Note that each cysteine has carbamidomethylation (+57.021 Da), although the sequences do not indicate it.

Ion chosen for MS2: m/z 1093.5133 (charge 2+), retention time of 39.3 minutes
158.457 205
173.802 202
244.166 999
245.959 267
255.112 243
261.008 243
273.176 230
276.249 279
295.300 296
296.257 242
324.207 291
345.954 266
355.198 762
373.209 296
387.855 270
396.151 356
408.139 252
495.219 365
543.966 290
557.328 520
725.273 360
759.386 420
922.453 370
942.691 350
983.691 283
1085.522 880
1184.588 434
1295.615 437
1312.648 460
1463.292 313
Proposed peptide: EASGSVDDIQVYYSN(+0.98)AIEPK
How sure: 90%
PTMs: deamidation on N15
Error: +2.6 ppm
Backbone bonds with an ion: 8 of 19
Observed mass: 2185.012 Da
Order taken from the database: E1-I9, S14-N15, A16-I17, P19-K20
Labelled peaks:
y2: 244.17
y3: 373.21
y5: 557.33
y7: 759.39
y8: 922.45
y9: 1085.52
y10: 1184.59
y11: 1312.65
y3-H2O: 355.20
y11-NH3: 1295.62

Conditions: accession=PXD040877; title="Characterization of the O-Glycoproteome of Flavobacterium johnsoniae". The sample was obtained from Flavobacterium johnsoniae UW101. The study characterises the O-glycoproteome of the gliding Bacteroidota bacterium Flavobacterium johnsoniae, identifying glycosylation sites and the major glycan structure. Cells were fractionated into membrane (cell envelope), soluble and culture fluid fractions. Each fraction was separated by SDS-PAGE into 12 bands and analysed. Sample conditions: strain: UW101; extract: SDS-PAGE gel bands, trypsin digest. Proteolytic enzyme: trypsin. Data were collected on Orbitrap Fusion Lumos.